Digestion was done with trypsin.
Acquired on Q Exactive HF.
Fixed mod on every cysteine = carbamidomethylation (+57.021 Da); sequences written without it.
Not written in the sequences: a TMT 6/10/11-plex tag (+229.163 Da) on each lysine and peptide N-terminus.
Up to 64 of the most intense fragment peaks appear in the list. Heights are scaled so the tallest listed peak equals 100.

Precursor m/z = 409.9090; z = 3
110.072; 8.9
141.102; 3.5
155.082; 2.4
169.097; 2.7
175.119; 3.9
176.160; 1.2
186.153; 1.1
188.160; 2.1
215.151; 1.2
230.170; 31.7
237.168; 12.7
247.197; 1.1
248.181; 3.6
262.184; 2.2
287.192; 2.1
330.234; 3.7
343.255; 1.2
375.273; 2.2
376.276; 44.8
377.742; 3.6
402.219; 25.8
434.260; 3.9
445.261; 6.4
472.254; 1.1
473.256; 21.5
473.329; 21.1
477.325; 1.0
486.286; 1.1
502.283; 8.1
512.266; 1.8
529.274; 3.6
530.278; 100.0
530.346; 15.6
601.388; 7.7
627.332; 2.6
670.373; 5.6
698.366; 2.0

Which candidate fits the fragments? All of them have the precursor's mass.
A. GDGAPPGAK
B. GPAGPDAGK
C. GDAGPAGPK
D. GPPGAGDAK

Which one? C, GDAGPAGPK. In terms of matched b and y ions, the counts are 6 for A, 2 for B, 11 for C and 2 for D.

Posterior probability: 99%
What each peak is: 530.278 = b4 | 376.276 = y1 | 230.170 = cleaved tag | 402.219 = b2 | 473.256 = b3 | 473.329 = y2 | 530.346 = y3 | 237.168 = y2^2 | 502.283 = a4 | 601.388 = y4 | 445.261 = a3 | 670.373 = a6 | 141.102 = internal-PA-CO | 169.097 = internal-PA | 627.332 = b5 | 155.082 = internal-GP | 287.192 = b1 | 698.366 = b6 | 512.266 = b4-H2O